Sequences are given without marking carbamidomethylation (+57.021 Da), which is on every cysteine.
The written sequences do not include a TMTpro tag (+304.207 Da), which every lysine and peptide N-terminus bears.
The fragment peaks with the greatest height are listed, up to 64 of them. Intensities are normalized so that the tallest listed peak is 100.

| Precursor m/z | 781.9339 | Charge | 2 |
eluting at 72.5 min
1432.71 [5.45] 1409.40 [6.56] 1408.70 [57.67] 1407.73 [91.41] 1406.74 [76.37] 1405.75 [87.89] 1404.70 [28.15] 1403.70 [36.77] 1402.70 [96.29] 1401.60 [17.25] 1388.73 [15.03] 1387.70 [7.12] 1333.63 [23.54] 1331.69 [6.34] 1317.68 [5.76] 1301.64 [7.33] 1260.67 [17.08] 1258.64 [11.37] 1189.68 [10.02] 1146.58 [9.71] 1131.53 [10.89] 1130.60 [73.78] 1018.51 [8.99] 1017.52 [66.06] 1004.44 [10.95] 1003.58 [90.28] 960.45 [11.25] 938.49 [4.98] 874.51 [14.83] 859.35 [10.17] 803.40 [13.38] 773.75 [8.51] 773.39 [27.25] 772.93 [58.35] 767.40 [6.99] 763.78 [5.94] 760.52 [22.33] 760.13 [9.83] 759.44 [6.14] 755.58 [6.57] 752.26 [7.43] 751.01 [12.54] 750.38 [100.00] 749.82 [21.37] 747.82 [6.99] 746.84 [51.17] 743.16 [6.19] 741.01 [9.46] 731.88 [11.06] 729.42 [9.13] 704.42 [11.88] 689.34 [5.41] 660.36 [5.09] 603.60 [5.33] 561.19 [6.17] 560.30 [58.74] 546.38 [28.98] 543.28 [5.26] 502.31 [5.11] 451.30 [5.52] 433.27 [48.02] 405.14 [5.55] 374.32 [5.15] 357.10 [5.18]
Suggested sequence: QLGTVAEWAGAR (confident)
PTMs: only the fixed ones | Theoretical neutral mass: 1561.8537 Da | Mass error: -0.3 ppm | Explained intensity: 41% | Protein's organism: Streptomyces formicae | Measured neutral mass: 1561.853 Da | Order not shown by the fragments: none
Matched peaks: y4 (374.32), y5 +W (560.30), y6 +E (689.34), y7 +A (760.52), y8 +V (859.35), y9 +T (960.45), y10 +G (1017.52), y11 +L (1130.60), b1 +Q (433.27), b2 +L (546.38), b4 +GT (704.42), b5 +V (803.40), b6 +A (874.51), b7 +E (1003.58), b8 +W (1189.68), b9 +A (1260.67), b10 +G (1317.68), b11 +A (1388.73), y4-NH3 (357.10), y5-NH3 (543.28), a1 (405.14), p-H2O++ (772.93), y5 isotope (561.19), b7 isotope (1004.44), y10 isotope (1018.51), y11 isotope (1131.53)

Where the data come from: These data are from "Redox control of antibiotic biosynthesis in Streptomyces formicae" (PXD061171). Sample species: Streptomyces formicae. The sample: material: whole-cell biomass; medium: SFM agar; time: 5 days growth. Proteins were cut into peptides with trypsin. How were the spectra acquired? On Orbitrap Eclipse, using CID. Fragment m/z values are accurate only to about 0.5.